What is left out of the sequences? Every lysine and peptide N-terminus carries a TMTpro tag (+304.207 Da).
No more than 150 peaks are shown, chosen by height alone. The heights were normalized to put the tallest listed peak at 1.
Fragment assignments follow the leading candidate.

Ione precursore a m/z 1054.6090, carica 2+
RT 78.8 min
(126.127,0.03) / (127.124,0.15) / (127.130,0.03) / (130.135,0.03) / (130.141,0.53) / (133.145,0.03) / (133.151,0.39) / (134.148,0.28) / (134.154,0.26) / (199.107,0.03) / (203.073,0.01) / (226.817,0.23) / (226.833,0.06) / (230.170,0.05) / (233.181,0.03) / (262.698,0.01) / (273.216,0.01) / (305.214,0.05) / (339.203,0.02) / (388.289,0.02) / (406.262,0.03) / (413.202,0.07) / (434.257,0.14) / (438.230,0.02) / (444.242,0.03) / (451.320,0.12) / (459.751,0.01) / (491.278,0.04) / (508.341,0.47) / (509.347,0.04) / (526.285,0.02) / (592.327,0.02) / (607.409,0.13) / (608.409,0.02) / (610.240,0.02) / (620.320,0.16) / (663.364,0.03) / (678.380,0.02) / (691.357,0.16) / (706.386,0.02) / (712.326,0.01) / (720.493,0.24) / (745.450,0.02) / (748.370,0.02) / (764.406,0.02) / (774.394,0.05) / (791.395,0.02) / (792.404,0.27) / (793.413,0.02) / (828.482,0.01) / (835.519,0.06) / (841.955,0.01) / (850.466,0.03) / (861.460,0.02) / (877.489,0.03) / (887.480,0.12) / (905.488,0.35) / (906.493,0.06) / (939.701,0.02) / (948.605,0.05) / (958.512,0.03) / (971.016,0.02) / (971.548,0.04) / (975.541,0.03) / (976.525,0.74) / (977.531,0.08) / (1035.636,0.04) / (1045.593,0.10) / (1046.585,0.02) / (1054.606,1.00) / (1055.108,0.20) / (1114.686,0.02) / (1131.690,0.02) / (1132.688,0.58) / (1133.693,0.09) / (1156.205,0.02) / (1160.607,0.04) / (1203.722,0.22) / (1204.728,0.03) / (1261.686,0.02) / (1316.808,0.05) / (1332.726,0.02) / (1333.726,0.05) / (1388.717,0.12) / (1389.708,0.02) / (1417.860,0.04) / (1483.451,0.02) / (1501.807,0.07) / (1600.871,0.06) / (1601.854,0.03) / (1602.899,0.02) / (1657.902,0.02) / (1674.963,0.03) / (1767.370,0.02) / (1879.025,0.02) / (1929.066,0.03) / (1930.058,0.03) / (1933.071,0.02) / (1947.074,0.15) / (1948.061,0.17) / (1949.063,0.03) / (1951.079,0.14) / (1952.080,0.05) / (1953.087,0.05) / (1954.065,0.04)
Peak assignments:
451.320: y1 +K
508.341: y2 +G
607.409: y3 +V
720.493: y4 +L
835.519: y5 +D
948.605: y6 +L
1035.636: y7 +S
1132.688: y8 +P
1203.722: y9 +A
1316.808: y10 +L
1417.860: y11 +T
1674.963: y14 +GEA
434.257: b1 +E
491.278: b2 +G
620.320: b3 +E
691.357: b4 +A
792.404: b5 +T
905.488: b6 +L
976.525: b7 +A
1160.607: b9 +PS
1388.717: b11 +LD
1501.807: b12 +L
1600.871: b13 +V
1657.902: b14 +G
1114.686: y8-H2O
774.394: b5-H2O
887.480: b6-H2O
958.512: b7-H2O
406.262: a1
592.327: a3
663.364: a4
764.406: a5
877.489: a6
1045.593: precursor-H2O^2
1054.606: precursor^2
413.202: internal PSLD
526.285: internal PSLDL
305.214: intact tag
126.127: reporter
127.124: reporter
127.130: reporter
130.135: reporter
130.141: reporter
133.145: reporter
133.151: reporter
134.148: reporter
134.154: reporter
509.347: y2 iso1
608.409: y3 iso1
793.413: b5 iso1
906.493: b6 iso1
977.531: b7 iso1
1055.108: precursor^2 iso1
1133.693: y8 iso1
1204.728: y9 iso1
1389.708: b11 iso1
Potential peptides:
  EGEATLAPSLDLVGK	99%
Modifications: only the fixed ones
Calculated mass: 2107.2022 Da
Bond coverage: 14 of 14
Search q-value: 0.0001
Neutral mass: 2107.203 Da

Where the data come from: The proteins were cleaved with trypsin. MS/MS acquired on Orbitrap Fusion Lumos.